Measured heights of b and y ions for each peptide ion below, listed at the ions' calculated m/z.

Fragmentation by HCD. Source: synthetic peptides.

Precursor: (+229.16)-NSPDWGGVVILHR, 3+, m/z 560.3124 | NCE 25
175.1190 <0.110> [y1]
213.1346 <0.010> [y3^2]
269.6766 <0.090> [y4^2]
312.1779 <0.180> [y2]
319.2108 <0.320> [y5^2]
344.2131 <0.020> [b1]
368.7451 <0.100> [y6^2]
397.2558 <0.190> [y7^2]
425.2619 <0.410> [y3]
425.7665 <0.210> [y8^2]
431.2452 <0.130> [b2]
518.8062 <0.220> [y9^2]
538.3460 <0.740> [y4]
624.8460 <0.010> [y11^2]
637.4144 <1.000> [y5]
643.3249 <0.850> [b4]
736.4828 <0.120> [y6]
752.9091 <0.030> [b12^2]
793.5043 <0.290> [y7]
829.4042 <0.180> [b5]
850.5258 <0.430> [y8]
886.4257 <0.160> [b6]
943.4471 <0.740> [b7]
1036.6051 <0.030> [y9]
1042.5155 <0.310> [b8]
1141.5840 <0.090> [b9]
1151.6320 <0.010> [y10]
1254.6680 <0.010> [b10]

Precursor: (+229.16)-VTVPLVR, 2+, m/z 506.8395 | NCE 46
175.1190 <0.890> [y1]
274.1874 <0.060> [y2]
329.2386 <0.270> [b1]
387.2714 <0.040> [y3]
430.2863 <0.690> [b2]
484.3242 <0.270> [y4]
529.3547 <1.000> [b3]
583.3926 <0.070> [y5]
626.4075 <0.060> [b4]
684.4403 <0.130> [y6]
739.4915 <0.140> [b5]

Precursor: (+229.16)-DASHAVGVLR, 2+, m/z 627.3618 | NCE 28
175.1190 <1.000> [y1]
345.1971 <0.620> [b1]
356.1848 <0.190> [b5^2]
405.7190 <0.200> [b6^2]
416.2343 <0.270> [b2]
434.2297 <0.690> [b7^2]
483.7639 <0.440> [b8^2]
503.2663 <0.280> [b3]
540.3060 <0.230> [b9^2]
543.3613 <0.200> [y5]
614.3984 <0.280> [y6]
640.3252 <0.260> [b4]
711.3623 <0.230> [b5]
751.4573 <0.190> [y7]
810.4307 <0.180> [b6]
838.4894 <0.230> [y8]
867.4522 <0.220> [b7]
909.5265 <0.640> [y9]
966.5206 <0.260> [b8]
1079.6046 <0.750> [b9]

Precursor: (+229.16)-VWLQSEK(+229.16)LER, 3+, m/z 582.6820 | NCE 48
175.1190 <0.850> [y1]
304.1616 <0.090> [y2]
329.2386 <1.000> [b1]
387.7554 <0.050> [y4^2]
417.2456 <0.080> [y3]
495.7927 <0.040> [y6^2]
515.3179 <0.710> [b2]
559.8220 <0.030> [y7^2]
616.3640 <0.090> [y8^2]
628.4020 <0.290> [b3]
665.4002 <0.050> [b7^2]
709.4037 <0.080> [y9^2]
756.4606 <0.090> [b4]
774.5035 <0.040> [y4]
843.4926 <0.060> [b5]
903.5461 <0.020> [y5]
972.5352 <0.050> [b6]
990.5781 <0.090> [y6]
1118.6367 <0.080> [y7]
1231.7208 <0.070> [y8]
1417.8000 <0.040> [y9]

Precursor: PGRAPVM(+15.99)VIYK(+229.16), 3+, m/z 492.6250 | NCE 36
191.6135 <0.010> [b4^2]
240.1399 <0.060> [b5^2]
289.6741 <0.160> [b6^2]
311.1826 <0.040> [b3]
363.1918 <0.630> [b7^2]
376.2757 <0.360> [y1]
382.2197 <0.060> [b4]
412.7260 <0.060> [b8^2]
479.2725 <0.010> [b5]
539.3391 <1.000> [y2]
578.3409 <0.290> [b6]
652.4232 <0.280> [y3]
689.9075 <0.010> [y10^2]
725.3763 <0.220> [b7]
751.4915 <0.120> [y4]
824.4447 <0.100> [b8]

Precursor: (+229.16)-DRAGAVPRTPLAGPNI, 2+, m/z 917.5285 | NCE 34
246.1448 <0.060> [y2]
343.1976 <0.229> [y3]
345.1971 <0.217> [b1]
400.2191 <0.120> [y4]
471.2562 <0.048> [y5]
501.2982 <0.181> [b2]
518.3009 <0.048> [y10^2]
526.8118 <0.072> [b8^2]
572.3354 <0.036> [b3]
577.3356 <0.036> [b9^2]
584.3402 <0.024> [y6]
603.3537 <0.012> [y12^2]
629.3568 <0.024> [b4]
667.3830 <0.012> [y14^2]
681.3930 <0.145> [y7]
682.4040 <0.108> [b11^2]
700.3940 <0.072> [b5]
717.9225 <0.108> [b12^2]
745.4335 <1.000> [y15^2]
746.4333 <0.096> [b13^2]
782.4407 <0.241> [y8]
794.9597 <0.096> [b14^2]
799.4623 <0.205> [b6]
851.9811 <0.277> [b15^2]
896.5151 <0.277> [b7]
1035.5946 <0.169> [y10]
1052.6162 <0.024> [b8]
1134.6630 <0.036> [y11]
1205.7001 <0.024> [y12]
1262.7216 <0.072> [y13]
1333.7587 <0.157> [y14]
1489.8597 <0.024> [y15]
1588.9121 <0.012> [b14]

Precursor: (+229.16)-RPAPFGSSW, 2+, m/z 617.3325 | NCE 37
205.0972 <1.000> [y1]
292.1292 <0.760> [y2]
326.2106 <0.200> [b4^2]
379.1612 <0.040> [y3]
386.2713 <0.510> [b1]
399.7448 <0.230> [b5^2]
428.2556 <0.380> [b6^2]
436.1827 <0.020> [y4]
471.7716 <0.560> [b7^2]
483.3241 <0.030> [b2]
515.2876 <0.440> [b8^2]
554.3612 <0.240> [b3]
583.2511 <0.030> [y5]
651.4139 <0.030> [b4]
680.3038 <0.330> [y6]
751.3409 <0.040> [y7]
798.4824 <0.140> [b5]
848.3937 <0.130> [y8]
855.5038 <0.260> [b6]
942.5359 <0.200> [b7]
1029.5679 <0.120> [b8]

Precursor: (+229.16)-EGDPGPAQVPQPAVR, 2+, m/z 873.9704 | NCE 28
175.1190 <0.050> [y1]
359.2128 <0.050> [b1]
416.2343 <0.020> [b2]
442.2773 <0.030> [y4]
531.2612 <1.000> [b3]
608.8435 <0.020> [y12^2]
667.3886 <0.070> [y6]
685.3354 <0.020> [b5]
766.4570 <0.020> [y7]
853.4253 <0.020> [b7]
981.4839 <0.020> [b8]
1062.6055 <0.010> [y10]
1080.5522 <0.040> [b9]
1216.6797 <0.310> [y12]
1305.6637 <0.010> [b11]

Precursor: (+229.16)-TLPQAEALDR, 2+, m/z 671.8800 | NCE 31
175.1190 <0.710> [y1]
290.1459 <0.040> [y2]
331.2179 <0.350> [b1]
403.2299 <0.020> [y3]
444.3019 <0.710> [b2]
450.2327 <0.040> [y8^2]
474.2671 <0.290> [y4]
506.7747 <0.020> [y9^2]
603.3097 <0.020> [y5]
669.4133 <0.150> [b4]
674.3468 <0.060> [y6]
740.4504 <0.120> [b5]
802.4053 <0.030> [y7]
869.4930 <0.300> [b6]
899.4581 <1.000> [y8]
940.5301 <0.190> [b7]
1012.5422 <0.290> [y9]
1053.6141 <0.080> [b8]
1168.6411 <0.590> [b9]

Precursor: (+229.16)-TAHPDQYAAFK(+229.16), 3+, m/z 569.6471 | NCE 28
270.1606 <0.060> [b3^2]
297.6943 <0.010> [y3^2]
318.6870 <0.010> [b4^2]
331.2179 <0.020> [b1]
376.2004 <0.620> [b5^2]
376.2757 <0.280> [y1]
402.2550 <0.130> [b2]
414.7445 <0.010> [y5^2]
440.2297 <1.000> [b6^2]
478.7738 <0.010> [y6^2]
521.7614 <0.770> [b7^2]
523.3442 <0.620> [y2]
539.3139 <0.870> [b3]
557.2800 <0.720> [b8^2]
584.8137 <0.240> [y8^2]
592.7985 <0.330> [b9^2]
594.3813 <0.780> [y3]
665.4184 <0.630> [y4]
751.3936 <0.080> [b5]
828.4817 <0.250> [y5]
956.5403 <0.080> [y6]
1071.5673 <0.020> [y7]
1168.6200 <0.010> [y8]

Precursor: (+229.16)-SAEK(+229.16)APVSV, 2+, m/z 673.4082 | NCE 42
118.0863 <0.020> [y1]
205.1183 <0.110> [y2]
304.1867 <0.020> [y3]
317.2022 <0.370> [b1]
388.2393 <0.230> [b2]
401.2395 <0.120> [y4]
437.7736 <0.620> [b4^2]
472.2766 <0.030> [y5]
473.2921 <1.000> [b5^2]
515.3107 <0.010> [y8^2]
517.2819 <0.440> [b3]
521.8185 <0.330> [b6^2]
571.3527 <0.400> [b7^2]
614.8687 <0.120> [b8^2]
829.5345 <0.060> [y6]
874.5399 <0.090> [b4]
945.5770 <0.060> [b5]
958.5771 <0.060> [y7]
1029.6141 <0.030> [y8]

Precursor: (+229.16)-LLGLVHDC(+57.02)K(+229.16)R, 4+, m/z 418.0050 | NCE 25
175.1190 <0.020> [y1]
315.5026 <0.460> [y5^3]
343.2543 <0.110> [b1]
346.7074 <0.160> [y3^2]
348.5255 <0.190> [y6^3]
386.2201 <0.030> [y7^3]
404.2209 <0.300> [y4^2]
405.2273 <0.070> [y8^3]
431.7892 <0.020> [b6^2]
442.9220 <0.010> [y9^3]
456.3383 <0.040> [b2]
472.7503 <1.000> [y5^2]
489.3027 <0.040> [b7^2]
498.9671 <0.020> [b9^3]
513.3598 <0.370> [b3]
522.2845 <0.360> [y6^2]
578.8265 <0.030> [y7^2]
607.3373 <0.080> [y8^2]
626.4438 <0.370> [b4]
663.8793 <0.020> [y9^2]
725.5123 <0.100> [b5]

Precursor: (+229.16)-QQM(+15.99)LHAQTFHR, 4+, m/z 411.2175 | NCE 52
120.0811 <0.930> [imm(F)]
156.5926 <0.080> [y2^2]
175.1190 <1.000> [y1]
312.1779 <0.350> [y2]
358.2288 <0.710> [b1]
459.2463 <0.090> [y3]
486.2874 <0.470> [b2]
560.2939 <0.050> [y4]
633.3228 <0.060> [b3]
688.3525 <0.020> [y5]
746.4068 <0.020> [b4]
759.3896 <0.040> [y6]

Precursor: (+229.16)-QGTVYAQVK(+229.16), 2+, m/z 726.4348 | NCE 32
358.2288 <0.730> [b1]
376.2757 <1.000> [y1]
415.2502 <0.200> [b2]
475.3441 <0.430> [y2]
516.2979 <0.550> [b3]
603.4027 <0.310> [y3]
615.3663 <0.600> [b4]
674.4398 <0.460> [y4]
778.4297 <0.500> [b5]
837.5032 <0.730> [y5]
849.4668 <0.420> [b6]
936.5716 <0.310> [y6]
977.5254 <0.610> [b7]
1037.6193 <0.150> [y7]
1076.5938 <0.390> [b8]
1094.6407 <0.740> [y8]